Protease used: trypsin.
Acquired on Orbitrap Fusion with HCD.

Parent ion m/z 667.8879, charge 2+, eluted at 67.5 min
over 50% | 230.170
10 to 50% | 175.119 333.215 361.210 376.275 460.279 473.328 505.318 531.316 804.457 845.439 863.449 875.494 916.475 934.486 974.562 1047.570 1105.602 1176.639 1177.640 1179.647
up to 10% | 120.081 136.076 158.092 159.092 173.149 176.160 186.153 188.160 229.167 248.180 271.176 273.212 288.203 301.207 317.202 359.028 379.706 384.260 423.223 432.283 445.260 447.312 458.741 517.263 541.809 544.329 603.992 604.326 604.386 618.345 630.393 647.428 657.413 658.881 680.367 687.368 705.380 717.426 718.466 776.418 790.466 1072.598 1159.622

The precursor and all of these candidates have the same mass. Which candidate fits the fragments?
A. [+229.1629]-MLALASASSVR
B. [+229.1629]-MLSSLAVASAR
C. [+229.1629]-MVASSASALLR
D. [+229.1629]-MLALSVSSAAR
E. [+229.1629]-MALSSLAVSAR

C
Matches (b and y ions) = 3 for A, 3 for B, 16 for C, 3 for D and 3 for E.

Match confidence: confident
Identified fragments:
175.12	y1+
288.20	y2+
630.39	y6+
717.43	y7+
804.46	y8+
875.49	y9+
974.56	y10+
361.21	b1+
460.28	b2+
531.32	b3+
618.35	b4+
705.38	b5+
776.42	b6+
863.45	b7+
934.49	b8+
1047.57	b9+
158.09	y1-NH3+
271.18	y2-NH3+
384.26	y3-NH3+
687.37	b5-H2O+
845.44	b7-H2O+
916.48	b8-H2O+
333.22	a1+
432.28	a2+
658.88	precursor-H2O++
230.17	cleaved tag